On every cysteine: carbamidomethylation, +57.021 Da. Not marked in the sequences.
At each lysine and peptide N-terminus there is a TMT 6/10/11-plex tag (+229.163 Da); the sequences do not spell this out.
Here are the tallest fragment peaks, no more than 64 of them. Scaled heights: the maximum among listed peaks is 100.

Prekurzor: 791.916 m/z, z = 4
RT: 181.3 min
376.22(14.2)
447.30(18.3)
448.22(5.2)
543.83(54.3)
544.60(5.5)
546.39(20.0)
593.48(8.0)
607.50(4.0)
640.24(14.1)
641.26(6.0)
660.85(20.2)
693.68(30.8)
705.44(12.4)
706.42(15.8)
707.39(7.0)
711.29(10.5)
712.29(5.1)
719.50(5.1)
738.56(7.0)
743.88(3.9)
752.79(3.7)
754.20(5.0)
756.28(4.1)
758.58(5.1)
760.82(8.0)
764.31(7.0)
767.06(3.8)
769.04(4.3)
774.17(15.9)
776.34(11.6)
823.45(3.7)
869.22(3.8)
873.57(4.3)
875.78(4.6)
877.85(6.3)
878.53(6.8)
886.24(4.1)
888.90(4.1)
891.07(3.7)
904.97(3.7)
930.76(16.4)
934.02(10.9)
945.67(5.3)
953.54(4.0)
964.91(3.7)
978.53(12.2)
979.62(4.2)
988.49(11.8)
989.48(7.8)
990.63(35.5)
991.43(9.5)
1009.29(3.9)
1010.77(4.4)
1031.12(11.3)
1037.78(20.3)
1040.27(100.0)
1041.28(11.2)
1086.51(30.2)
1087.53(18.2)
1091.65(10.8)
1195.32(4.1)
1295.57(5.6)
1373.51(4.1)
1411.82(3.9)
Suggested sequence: TIYVSGQIGM(ox)DPSSGQLVPGGVAEEAK - high, 99%
Modified residues: oxidation on M10
Chemical formula: C132[13C]8H228N32[15N]2O46S
Matched intensity: 59%
Cleavages seen: 11 of 26
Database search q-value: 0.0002
Residues whose order the peaks leave open: T1-Y3, S5-Q7, G9-Q16, P19-V22
Fragment annotation: 376.22 y1, 447.30 y2, 448.22 y2 isotope, 543.83 y9²⁺, 546.39 b8²⁺, 593.48 y10²⁺, 607.50 b3, 705.44 y4, 706.42 b4, 707.39 b4 isotope, 776.34 y5, 934.02 b16²⁺, 978.53 b7, 979.62 b7 isotope, 990.63 b17²⁺, 1031.12 b18-H2O²⁺, 1037.78 y19²⁺, 1040.27 b18²⁺, 1086.51 y9, 1087.53 y9 isotope, 1091.65 b8, 1195.32 b22²⁺

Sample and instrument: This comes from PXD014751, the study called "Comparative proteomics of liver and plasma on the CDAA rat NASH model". Sample: Rattus norvegicus. Conditions of this sample: strain: Han Wistar (RjHan:WI); time: 12 weeks on diet; diet: CDAA and CSAA animals mixed in one TMT plex. Proteolysis was carried out with trypsin. The instrument in this experiment was Orbitrap Fusion Lumos; ions were fragmented by CID. MS2 resolution: low (0.5 m/z tolerance).